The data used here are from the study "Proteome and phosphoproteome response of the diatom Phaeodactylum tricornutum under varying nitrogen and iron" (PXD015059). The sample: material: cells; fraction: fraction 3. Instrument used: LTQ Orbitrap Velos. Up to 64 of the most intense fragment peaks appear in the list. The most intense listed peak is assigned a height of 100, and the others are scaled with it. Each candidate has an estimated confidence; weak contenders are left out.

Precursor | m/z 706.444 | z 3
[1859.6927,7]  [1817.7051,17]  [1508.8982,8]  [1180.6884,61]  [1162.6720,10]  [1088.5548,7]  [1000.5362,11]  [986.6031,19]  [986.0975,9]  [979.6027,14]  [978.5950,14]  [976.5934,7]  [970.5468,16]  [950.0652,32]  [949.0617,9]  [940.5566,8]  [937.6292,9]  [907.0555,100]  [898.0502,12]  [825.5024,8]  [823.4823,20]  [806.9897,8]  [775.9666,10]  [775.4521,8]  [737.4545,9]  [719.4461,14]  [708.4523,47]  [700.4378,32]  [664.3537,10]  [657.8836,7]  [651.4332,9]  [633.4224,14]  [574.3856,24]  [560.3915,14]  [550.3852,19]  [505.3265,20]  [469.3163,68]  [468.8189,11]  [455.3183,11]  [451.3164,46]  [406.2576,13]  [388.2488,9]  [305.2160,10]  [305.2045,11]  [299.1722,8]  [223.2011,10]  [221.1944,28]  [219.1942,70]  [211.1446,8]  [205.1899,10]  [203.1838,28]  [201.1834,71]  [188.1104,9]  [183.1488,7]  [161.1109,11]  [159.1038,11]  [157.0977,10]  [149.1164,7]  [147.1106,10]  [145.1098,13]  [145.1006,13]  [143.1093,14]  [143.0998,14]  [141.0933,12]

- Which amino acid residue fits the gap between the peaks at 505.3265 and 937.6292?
  It works out to 432.3027, which fits lysine (K) with an iTRAQ 8-plex tag (residue mass 432.3003).

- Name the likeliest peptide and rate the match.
  [+304.2054]-TVK[+304.2054]PLFDGTVK[+304.2054]
Conf.: 0.99

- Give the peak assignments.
  * 451.3164 = y1
* 550.3852 = y2
* 651.4332 = y3
* 708.4523 = y4
* 823.4823 = y5
* 970.5468 = y6
* 1180.6884 = y8
* 806.9897 = y9^2
* 406.2576 = b1
* 505.3265 = b2
* 937.6292 = b3
* 469.3163 = b3^2
* 574.3856 = b5^2
* 633.4224 = y3-18
* 1162.6720 = y8-18
* 775.4521 = b9-18^2
* 700.4378 = prec-18^3
* 305.2160 = tag ion
* 775.9666 = b9-18^2 13C

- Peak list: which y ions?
  y1, y2, y3, y4, y5, y6, y8 and y9.

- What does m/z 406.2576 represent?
  It is b1 at m/z 406.2576: the first residue (T), charge 1+.